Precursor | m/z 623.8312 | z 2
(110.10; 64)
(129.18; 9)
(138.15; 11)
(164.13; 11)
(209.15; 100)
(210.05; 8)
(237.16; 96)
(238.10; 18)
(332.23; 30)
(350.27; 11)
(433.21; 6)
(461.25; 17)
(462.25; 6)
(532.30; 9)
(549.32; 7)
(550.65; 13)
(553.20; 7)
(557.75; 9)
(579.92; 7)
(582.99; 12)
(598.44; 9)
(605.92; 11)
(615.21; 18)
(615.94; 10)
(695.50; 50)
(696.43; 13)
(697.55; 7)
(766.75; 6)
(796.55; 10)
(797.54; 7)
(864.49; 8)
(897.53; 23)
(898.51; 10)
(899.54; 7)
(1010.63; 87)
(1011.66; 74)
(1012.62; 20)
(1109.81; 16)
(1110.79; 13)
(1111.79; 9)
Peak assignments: {"461.25": "y4", "598.44": "y5", "695.50": "y6", "796.55": "y7", "897.53": "y8", "1010.63": "y9", "1109.81": "y10", "237.16": "b2", "350.27": "b3", "129.18": "y1-H2O", "332.23": "b3-H2O", "433.21": "b4-H2O", "209.15": "a2", "615.21": "precursor-H2O++", "462.25": "y4 isotope", "696.43": "y6 isotope", "898.51": "y8 isotope", "1110.79": "y10 isotope"}
Putative peptide: HVLTTPHGQEK (99%)
Modifications: none
Elemental formula: C54H87N17O17
Precursor mass error: +1.0 ppm
Bond coverage: 7 of 10
Source protein: Uncharacterized protein (TGME49_209700, S8FET7)
Position in protein: 179-189
Species: Toxoplasma gondii
Measured neutral mass: 1245.648 Da

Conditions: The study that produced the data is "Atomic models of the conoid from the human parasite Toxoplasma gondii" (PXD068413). Species of origin: Toxoplasma gondii. Isolated conoid preparation run on 12% Bis-Tris SDS-PAGE, lanes cut into three sections and pooled, in-gel trypsin digestion; 2 h gradient on C18 CSH nanocolumn, Orbitrap Eclipse OT-IT-HCD. Proteins were subjected to digestion with trypsin. These spectra were measured on Orbitrap Eclipse. The fragment scans are low resolution (about ±0.5 m/z).